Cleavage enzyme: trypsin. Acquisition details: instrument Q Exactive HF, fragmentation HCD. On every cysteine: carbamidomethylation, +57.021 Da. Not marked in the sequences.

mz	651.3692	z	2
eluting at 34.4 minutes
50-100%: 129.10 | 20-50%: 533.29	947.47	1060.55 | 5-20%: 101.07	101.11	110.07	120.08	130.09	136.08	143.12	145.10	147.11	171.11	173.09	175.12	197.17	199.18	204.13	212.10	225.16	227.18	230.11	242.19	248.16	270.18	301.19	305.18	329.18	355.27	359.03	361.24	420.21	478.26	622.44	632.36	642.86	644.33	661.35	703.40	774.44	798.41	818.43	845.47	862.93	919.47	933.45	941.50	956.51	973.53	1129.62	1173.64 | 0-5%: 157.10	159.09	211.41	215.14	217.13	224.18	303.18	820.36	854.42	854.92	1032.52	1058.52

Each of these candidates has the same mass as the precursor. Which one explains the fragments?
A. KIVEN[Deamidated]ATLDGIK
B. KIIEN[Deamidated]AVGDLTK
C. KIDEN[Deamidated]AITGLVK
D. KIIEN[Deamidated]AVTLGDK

B, which is KIIEN[Deamidated]AVGDLTK.

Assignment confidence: very high
Fragment ions: {"101.11": "a1", "129.10": "y1-H2O", "130.09": "y1-NH3", "147.11": "y1", "224.18": "b2-H2O", "225.16": "b2-NH3", "242.19": "b2", "248.16": "y2", "355.27": "b3", "361.24": "y3", "533.29": "y5", "632.36": "y6", "642.86": "p-NH3 2+", "703.40": "y7", "818.43": "y8", "941.50": "b9", "947.47": "y9", "1060.55": "y10", "1173.64": "y11"}